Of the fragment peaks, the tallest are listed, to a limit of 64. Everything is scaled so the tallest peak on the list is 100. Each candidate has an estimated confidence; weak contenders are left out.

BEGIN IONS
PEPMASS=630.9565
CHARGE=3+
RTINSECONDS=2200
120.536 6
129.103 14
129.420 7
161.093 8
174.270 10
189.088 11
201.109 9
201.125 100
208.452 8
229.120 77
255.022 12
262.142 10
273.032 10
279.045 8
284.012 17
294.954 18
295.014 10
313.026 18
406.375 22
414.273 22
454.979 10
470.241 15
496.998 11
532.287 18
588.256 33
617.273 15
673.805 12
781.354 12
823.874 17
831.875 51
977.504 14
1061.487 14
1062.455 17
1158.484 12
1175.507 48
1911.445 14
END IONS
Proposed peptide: VETSEGLNSDLEM(ox)HADK
Match confidence: 90%
Modified residues: oxidation on M13; Error: +8.7 ppm; Share of listed intensity explained: 57%; Bond coverage: 6 of 16; Source protein: Centromere protein F (CENPF, P49454); Position in protein: 1860-1876; Protein's organism: Homo sapiens
Fragment matches:
y2+	262.14
y4+	470.24
y5+	617.27
y10+	1175.51
y10++	588.26
y14++	781.35
y15++	831.88
b2+	229.12
y1-H2O+	129.10
y10-NH3+	1158.48
a2+	201.13
int. TS-CO	161.09
int. TS	189.09

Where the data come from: Sample species: Homo sapiens. The protease used was trypsin. Ion dissociation was performed by HCD.